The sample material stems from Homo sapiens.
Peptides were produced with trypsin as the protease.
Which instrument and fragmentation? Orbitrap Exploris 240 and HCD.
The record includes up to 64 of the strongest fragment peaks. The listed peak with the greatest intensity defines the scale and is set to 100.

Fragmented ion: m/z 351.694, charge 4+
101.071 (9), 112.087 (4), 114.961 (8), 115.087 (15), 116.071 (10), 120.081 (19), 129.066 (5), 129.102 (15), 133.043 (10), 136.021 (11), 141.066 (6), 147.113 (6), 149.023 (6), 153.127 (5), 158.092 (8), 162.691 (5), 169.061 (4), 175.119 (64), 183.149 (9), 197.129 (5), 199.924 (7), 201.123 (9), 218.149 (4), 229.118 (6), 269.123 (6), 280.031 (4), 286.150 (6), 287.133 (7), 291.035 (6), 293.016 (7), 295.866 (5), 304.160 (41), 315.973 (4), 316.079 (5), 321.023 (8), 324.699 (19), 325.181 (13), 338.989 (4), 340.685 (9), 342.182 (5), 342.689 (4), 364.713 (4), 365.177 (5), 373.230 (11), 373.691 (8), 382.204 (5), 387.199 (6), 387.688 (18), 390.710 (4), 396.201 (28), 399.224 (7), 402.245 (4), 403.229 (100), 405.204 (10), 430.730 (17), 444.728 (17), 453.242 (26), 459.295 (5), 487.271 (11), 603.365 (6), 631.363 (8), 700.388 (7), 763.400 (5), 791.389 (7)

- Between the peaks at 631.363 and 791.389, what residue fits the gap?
  The spacing comes out at 160.026. That corresponds to cysteine (C) with carbamidomethylation, residue mass 160.031.

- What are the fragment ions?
  y1 +R = 175.12 | y2 +E = 304.16 | y3 +V = 403.23 | y6++ +C[Carbamidomethyl]PI = 387.20 | b5 = 631.36 | b6 +C[Carbamidomethyl] = 791.39 | b6++ = 396.20 | b7++ +P = 444.73 | y1-NH3 = 158.09 | y2-H2O = 286.15 | y2-NH3 = 287.13 | b6-NH3++ = 387.69 | a5 = 603.37 | a6 = 763.40 | internal VE-CO = 201.12 | internal VE = 229.12 | imm Q = 101.07 | imm R-NH3 = 112.09 | imm F = 120.08 | imm C(cam) = 133.04

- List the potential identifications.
    FRKAQC[Carbamidomethyl]PIVER (0.99)

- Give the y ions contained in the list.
  y1, y2, y3 and y6.

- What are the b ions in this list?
  b5, b6 and b7.

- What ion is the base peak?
  The ion y3 gives the peak at m/z 403.229; it corresponds to the last 3 residues (VER), charge 1+.

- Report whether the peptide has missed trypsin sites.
  No cut occurred after R2 and K3, so the count is 2.